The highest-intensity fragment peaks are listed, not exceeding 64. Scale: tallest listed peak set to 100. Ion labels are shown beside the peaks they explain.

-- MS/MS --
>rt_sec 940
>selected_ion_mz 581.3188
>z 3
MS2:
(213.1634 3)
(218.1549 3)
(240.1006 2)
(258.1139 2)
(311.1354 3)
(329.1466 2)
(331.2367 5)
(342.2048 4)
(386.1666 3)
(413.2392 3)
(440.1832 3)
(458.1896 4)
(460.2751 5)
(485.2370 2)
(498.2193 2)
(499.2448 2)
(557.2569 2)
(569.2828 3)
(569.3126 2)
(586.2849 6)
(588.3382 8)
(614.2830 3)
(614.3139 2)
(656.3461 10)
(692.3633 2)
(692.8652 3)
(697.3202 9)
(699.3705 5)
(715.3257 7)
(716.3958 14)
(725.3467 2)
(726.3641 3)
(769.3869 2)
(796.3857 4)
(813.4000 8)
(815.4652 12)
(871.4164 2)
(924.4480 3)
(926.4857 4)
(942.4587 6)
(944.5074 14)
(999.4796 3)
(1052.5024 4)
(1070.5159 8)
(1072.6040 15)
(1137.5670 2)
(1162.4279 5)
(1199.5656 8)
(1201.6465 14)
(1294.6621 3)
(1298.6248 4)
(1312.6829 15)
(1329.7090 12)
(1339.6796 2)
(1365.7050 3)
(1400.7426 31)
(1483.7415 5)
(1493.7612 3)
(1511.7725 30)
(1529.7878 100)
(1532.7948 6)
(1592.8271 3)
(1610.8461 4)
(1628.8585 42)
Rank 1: not identified
Observed mass: 1740.935 Da

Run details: Proteins were cut into peptides with trypsin. Mass spectrometer: timsTOF Pro.